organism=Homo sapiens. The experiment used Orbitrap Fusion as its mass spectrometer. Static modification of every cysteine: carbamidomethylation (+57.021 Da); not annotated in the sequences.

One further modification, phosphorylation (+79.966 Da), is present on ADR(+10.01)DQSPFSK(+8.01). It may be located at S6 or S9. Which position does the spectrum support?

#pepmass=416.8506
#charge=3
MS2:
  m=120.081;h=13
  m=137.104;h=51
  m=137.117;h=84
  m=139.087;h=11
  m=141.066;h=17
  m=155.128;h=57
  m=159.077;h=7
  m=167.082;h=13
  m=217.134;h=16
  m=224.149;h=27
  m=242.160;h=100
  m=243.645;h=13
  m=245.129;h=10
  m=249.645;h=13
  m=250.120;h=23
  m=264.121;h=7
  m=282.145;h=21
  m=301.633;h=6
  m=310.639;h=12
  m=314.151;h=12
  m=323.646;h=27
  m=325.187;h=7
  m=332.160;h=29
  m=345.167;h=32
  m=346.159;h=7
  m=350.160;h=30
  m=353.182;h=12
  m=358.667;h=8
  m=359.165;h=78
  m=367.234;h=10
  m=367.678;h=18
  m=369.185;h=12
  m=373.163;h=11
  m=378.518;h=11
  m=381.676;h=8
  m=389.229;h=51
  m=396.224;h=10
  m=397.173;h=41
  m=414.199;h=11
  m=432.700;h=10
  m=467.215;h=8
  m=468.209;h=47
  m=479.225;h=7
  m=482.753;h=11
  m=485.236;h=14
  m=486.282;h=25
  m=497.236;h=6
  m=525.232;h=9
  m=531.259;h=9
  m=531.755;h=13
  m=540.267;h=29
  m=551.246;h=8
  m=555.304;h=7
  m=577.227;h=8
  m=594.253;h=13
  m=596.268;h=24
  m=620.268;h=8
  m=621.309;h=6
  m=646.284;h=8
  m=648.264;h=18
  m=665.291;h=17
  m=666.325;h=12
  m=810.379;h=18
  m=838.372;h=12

S6, not S9, is consistent with y2 at 242.160, y3 at 389.229 and y4 at 486.282. The site is S6, and the peptide is written ADR(+10.01)DQS(+79.97)PFSK(+8.01).

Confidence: 0.99
Explained peaks:
m/z 155.128: y1 +K(+8.01)
m/z 242.160: y2 +S
m/z 389.229: y3 +F
m/z 486.282: y4 +P
m/z 243.645: y4++
m/z 353.182: b3 +ADR(+10.01)
m/z 468.209: b4 +D
m/z 596.268: b5 +Q
m/z 137.117: y1-H2O
m/z 224.149: y2-H2O
m/z 555.304: y5-H3PO4
m/z 482.753: y8-H3PO4++
m/z 540.267: y9-H3PO4++
m/z 665.291: b6-H3PO4
m/z 381.676: b7-H3PO4++
m/z 159.077: a2
m/z 325.187: a3
m/z 314.151: int(PFS-H2O)
m/z 332.160: int(PFS)
m/z 397.173: int(DR(+10.01)D)
m/z 525.232: int(DR(+10.01)DQ)
m/z 120.081: imm. F